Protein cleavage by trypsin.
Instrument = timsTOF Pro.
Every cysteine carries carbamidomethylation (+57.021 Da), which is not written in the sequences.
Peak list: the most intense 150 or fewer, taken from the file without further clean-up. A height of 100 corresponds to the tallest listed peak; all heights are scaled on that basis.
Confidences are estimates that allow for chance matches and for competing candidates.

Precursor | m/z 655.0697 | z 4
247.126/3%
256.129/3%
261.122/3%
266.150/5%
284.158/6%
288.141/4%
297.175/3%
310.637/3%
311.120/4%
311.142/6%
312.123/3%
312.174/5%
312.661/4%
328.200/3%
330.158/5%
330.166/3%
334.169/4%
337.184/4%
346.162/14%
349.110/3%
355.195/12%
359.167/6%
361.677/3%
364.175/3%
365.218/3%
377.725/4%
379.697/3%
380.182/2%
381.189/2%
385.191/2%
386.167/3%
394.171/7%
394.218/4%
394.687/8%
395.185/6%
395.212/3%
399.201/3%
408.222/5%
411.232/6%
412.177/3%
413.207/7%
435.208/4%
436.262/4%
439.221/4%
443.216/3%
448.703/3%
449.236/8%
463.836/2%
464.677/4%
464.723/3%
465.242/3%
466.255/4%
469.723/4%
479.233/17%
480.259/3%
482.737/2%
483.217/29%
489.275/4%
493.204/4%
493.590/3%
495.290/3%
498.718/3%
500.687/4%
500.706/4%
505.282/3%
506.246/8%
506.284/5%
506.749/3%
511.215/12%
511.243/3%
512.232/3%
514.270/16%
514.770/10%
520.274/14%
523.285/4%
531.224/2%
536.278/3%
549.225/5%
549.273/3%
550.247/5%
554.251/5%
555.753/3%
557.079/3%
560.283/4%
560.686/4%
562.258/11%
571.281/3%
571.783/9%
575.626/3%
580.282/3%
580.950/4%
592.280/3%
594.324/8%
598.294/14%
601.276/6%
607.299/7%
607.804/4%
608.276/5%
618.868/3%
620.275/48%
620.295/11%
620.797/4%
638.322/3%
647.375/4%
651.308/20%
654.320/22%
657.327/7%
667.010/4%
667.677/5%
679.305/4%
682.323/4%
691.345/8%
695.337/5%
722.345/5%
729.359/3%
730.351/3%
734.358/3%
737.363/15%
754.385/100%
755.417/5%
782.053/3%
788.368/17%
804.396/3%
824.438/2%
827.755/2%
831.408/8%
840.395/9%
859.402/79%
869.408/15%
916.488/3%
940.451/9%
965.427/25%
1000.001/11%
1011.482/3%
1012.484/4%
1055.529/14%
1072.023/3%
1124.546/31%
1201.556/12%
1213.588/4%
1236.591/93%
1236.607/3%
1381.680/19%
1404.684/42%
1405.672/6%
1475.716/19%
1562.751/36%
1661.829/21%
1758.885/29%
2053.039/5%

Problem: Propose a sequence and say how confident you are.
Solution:
#1 HHHHAPAAPVSAPAPQAADPHAHHR - 99%

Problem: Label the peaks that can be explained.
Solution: a2 at 247.126, SAP internal at 256.129, PAP internal at 266.150, PVS internal at 284.158, b5++ at 310.637, y2 at 312.174, PAAP internal at 337.184, HHA internal at 346.162, APVS internal at 355.195, b6++ at 359.167, QAAD internal at 386.167, b3-H2O at 394.171, b7++ at 394.687, b7++ 13C at 395.185, b3 at 412.177, y7++ at 435.208, HHAP internal at 443.216, y3 at 449.236, PAPQA internal at 465.242, b9-H2O++ at 469.723, HHHA internal at 483.217, b15+++ at 493.590, y9++ at 506.246, y9++ 13C at 506.749, y4 at 520.274, PAAPVS internal at 523.285, b4-H2O at 531.224, b16+++ at 536.278, b11++ at 571.783, a5 at 592.280, b12-H2O++ at 598.294, b12++ at 607.299, b12++ 13C at 607.804, b5 at 620.275, y5 at 657.327, b14++ at 691.345, y14-H2O++ at 729.359, y6-NH3 at 737.363, y6 at 754.385, b7 at 788.368, y16++ at 831.408, b8 at 859.402, y7 at 869.408, y8 at 940.451, y9 at 1011.482, y9 13C at 1012.484, b10 at 1055.529, b11-H2O at 1124.546, b12 at 1213.588, y11 at 1236.591, b14 at 1381.680, y13 at 1404.684, y14 at 1475.716, y15 at 1562.751, y16 at 1661.829, y17 at 1758.885

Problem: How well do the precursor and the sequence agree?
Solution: From the calculated m/z, 655.0750, an error of -8.0 ppm follows.

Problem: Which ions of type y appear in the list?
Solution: y2, y3, y4, y5, y6, y7, y8, y9, y11, y13, y14, y15, y16 and y17.